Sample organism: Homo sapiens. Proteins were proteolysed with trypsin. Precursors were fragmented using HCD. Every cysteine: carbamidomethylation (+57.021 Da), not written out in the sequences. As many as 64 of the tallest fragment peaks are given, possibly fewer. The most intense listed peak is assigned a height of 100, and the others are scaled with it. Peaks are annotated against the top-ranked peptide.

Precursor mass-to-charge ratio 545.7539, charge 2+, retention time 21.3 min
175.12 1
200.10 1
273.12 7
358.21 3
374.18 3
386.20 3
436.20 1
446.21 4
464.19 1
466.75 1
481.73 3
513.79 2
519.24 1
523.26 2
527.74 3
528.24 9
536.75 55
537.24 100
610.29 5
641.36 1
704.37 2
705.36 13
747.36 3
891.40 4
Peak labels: 175.12 -> y1, 523.26 -> y4, 610.29 -> y5, 747.36 -> y6, 374.18 -> y6²⁺, 891.40 -> y8, 446.21 -> y8²⁺, 481.73 -> y9²⁺, 200.10 -> b2, 464.19 -> b5-NH3, 536.75 -> prec-H2O²⁺, 537.24 -> prec-NH3²⁺
Sequence: QAGSHSNSFR
How sure: 0.99
Chemical formula: C44H67N17O16
Mass error: -1.8 ppm
Backbone bonds with an ion: 6 of 9
Taxon: Homo sapiens
Measured neutral mass: 1089.493 Da
Residues the ladder does not order: G3-S4, N7-F9